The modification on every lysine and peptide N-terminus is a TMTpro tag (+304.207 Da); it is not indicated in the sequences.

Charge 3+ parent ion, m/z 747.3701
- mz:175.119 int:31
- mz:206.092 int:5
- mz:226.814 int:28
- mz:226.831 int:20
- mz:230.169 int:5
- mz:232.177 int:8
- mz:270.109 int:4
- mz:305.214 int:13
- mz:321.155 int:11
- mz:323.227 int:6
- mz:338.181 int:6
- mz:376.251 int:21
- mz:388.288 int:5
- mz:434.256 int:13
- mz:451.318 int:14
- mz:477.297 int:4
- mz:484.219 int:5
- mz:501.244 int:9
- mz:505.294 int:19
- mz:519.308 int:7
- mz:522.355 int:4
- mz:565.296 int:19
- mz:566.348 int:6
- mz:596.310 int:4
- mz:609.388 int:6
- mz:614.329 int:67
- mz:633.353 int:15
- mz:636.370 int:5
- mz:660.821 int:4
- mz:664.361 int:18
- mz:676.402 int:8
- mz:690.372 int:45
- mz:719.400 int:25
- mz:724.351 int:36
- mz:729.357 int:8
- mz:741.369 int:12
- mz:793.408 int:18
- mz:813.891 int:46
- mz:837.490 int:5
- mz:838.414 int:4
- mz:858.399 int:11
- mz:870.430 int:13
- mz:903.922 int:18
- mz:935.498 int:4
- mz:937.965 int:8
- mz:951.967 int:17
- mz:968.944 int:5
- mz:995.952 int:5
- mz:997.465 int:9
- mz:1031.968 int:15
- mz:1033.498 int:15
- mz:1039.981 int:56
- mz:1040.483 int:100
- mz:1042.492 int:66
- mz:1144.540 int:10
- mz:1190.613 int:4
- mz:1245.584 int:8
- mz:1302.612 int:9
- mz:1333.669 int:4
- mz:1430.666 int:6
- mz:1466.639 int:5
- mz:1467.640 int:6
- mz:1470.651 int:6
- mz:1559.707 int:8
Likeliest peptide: EMVEQGTFREDLYYR
Confidence: 99%
Chemical formula: C93[13C]7H151N23[15N]2O31S | Theoretical neutral mass: 2239.0904 Da | Mass error: -0.9 ppm | Bond coverage: 10 of 14 | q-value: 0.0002 | Source protein: Nitrogen fixation specific regulatory protein NifA (nifA, Q6MRD2)
Fragment annotation: 175.119 (y(1)); 338.181 (y(2)); 501.244 (y(3)); 614.329 (y(4)); 729.357 (y(5)); 858.399 (y(6)); 724.351 (y(11)++); 838.414 (y(13)++); 903.922 (y(14)++); 434.256 (b(1)); 565.296 (b(2)); 664.361 (b(3)); 793.408 (b(4)); 813.891 (b(11)++); 870.430 (b(12)++); 951.967 (b(13)++); 1033.498 (b(14)++); 321.155 (y(2)-NH3); 484.219 (y(3)-NH3); 997.465 (y(7)-NH3); 1144.540 (y(8)-NH3); 1245.584 (y(9)-NH3); 1302.612 (y(10)-NH3); 1430.666 (y(11)-NH3); 1559.707 (y(12)-NH3); 636.370 (a(3)); 741.369 (precursor-H2O+++); 305.214 (cleaved tag)

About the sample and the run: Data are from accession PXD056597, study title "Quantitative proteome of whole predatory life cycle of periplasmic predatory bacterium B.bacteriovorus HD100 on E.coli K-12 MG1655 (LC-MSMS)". The biological source of the sample is Bdellovibrio bacteriovorus HD100. Sample details: strain: HD100 and K-12 MG1655; material: cell pellet; genotype: wild type; medium: Ca/HEPES buffer. The protease used was trypsin. The measurements were made on Orbitrap Fusion Lumos.